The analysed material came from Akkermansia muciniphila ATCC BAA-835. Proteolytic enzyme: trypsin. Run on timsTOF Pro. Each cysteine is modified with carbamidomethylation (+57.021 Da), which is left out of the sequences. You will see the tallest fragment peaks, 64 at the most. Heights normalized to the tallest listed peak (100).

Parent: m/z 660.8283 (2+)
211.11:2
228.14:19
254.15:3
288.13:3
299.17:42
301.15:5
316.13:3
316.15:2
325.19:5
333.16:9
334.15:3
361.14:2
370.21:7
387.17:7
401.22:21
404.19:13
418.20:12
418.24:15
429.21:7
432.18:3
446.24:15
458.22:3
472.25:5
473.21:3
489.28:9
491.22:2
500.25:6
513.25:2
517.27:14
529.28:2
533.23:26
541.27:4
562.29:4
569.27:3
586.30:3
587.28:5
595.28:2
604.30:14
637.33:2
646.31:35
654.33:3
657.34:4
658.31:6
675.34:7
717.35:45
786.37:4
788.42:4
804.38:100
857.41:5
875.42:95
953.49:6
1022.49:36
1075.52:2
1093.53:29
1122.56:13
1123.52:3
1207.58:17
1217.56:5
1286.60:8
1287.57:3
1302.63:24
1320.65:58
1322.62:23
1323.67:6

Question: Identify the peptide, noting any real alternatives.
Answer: LNAFASALDENR
Est. probability: 99%

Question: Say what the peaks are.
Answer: {"418.20": "y3", "533.23": "y4", "646.31": "y5", "717.35": "y6", "804.38": "y7", "875.42": "y8", "1022.49": "y9", "1093.53": "y10", "1207.58": "y11", "604.30": "y11^2+", "228.14": "b2", "299.17": "b3", "446.24": "b4", "517.27": "b5", "675.34": "b7", "788.42": "b8", "786.37": "y7-18", "857.41": "y8-18", "1075.52": "y10-18", "595.28": "y11-18^2+", "211.11": "b2-17", "429.21": "b4-17", "500.25": "b5-17", "586.30": "b6-18", "587.28": "b6-17", "657.34": "b7-18", "658.31": "b7-17", "418.24": "a4", "489.28": "a5", "1320.65": "precursor", "333.16": "NAF internal", "404.19": "NAFA internal"}